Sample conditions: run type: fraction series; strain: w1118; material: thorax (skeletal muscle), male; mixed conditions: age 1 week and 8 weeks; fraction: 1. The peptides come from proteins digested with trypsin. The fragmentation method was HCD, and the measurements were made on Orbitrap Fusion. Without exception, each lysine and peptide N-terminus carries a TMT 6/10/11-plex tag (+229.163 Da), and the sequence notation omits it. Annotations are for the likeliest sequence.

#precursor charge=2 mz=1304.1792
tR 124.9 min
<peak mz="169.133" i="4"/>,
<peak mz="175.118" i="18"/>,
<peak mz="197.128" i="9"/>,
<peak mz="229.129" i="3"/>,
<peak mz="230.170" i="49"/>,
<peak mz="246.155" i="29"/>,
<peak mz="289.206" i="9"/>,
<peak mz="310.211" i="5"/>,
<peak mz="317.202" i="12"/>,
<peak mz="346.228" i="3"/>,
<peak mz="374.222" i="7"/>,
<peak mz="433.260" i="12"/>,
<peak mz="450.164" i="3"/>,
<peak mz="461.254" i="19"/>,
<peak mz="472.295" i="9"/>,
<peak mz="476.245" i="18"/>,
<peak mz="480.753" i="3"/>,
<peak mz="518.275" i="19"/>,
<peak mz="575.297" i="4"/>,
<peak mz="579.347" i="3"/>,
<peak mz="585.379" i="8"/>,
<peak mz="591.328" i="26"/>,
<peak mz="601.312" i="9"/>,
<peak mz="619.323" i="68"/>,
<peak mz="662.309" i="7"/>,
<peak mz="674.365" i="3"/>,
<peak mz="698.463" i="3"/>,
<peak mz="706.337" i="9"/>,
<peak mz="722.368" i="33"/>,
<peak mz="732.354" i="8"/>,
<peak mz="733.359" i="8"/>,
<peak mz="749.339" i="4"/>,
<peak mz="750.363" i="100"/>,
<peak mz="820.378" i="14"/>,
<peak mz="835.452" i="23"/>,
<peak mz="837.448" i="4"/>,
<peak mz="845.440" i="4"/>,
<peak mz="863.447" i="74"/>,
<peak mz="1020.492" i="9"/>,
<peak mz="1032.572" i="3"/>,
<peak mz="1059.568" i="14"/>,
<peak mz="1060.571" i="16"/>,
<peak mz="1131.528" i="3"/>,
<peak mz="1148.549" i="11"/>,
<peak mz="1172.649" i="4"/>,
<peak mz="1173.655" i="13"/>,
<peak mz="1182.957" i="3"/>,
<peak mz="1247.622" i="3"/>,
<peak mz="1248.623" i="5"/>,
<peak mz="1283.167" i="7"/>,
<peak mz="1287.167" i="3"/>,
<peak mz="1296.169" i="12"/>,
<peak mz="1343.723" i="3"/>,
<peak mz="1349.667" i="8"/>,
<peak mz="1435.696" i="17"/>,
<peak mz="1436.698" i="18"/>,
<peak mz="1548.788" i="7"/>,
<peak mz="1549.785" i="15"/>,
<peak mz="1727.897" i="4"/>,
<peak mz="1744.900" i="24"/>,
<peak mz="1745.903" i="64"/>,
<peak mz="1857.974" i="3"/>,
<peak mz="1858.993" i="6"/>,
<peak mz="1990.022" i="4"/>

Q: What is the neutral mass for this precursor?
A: 2606.344 Da, found by subtracting 1.00728 from the m/z and multiplying the difference by 2.

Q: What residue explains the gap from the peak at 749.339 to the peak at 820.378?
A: A difference of 71.039 is observed; it matches alanine (A), residue mass 71.037.

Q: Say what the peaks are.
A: 175.118 is y1, 246.155 is y2, 476.245 is y4, 662.309 is y6, 749.339 is y7, 820.378 is y8, 1020.492 is y10, 1148.549 is y11, 1247.622 is y12, 1435.696 is y14, 1548.788 is y15, 1744.900 is y17, 1857.974 is y18, 317.202 is b1, 374.222 is b2, 461.254 is b3, 518.275 is b4, 619.323 is b5, 750.363 is b6, 863.447 is b7, 1059.568 is b9, 1172.649 is b10, 1858.993 is b17, 229.129 is y2-NH3, 1131.528 is y11-NH3, 601.312 is b5-H2O, 732.354 is b6-H2O, 845.440 is b7-H2O, 289.206 is a1, 346.228 is a2, 433.260 is a3, 591.328 is a5, 722.368 is a6, 835.452 is a7, 169.133 is PV-CO internal, 197.128 is PV internal, 310.211 is LPV internal, 230.170 is cleaved tag, 1060.571 is b9 isotope, 1248.623 is y12 isotope, 1436.698 is y14 isotope

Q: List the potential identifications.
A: {"SGSGTMLPVISTVQSLASGETEAR": "99%"}

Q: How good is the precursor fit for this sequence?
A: From the calculated m/z, 1304.1785, an error of +0.5 ppm follows.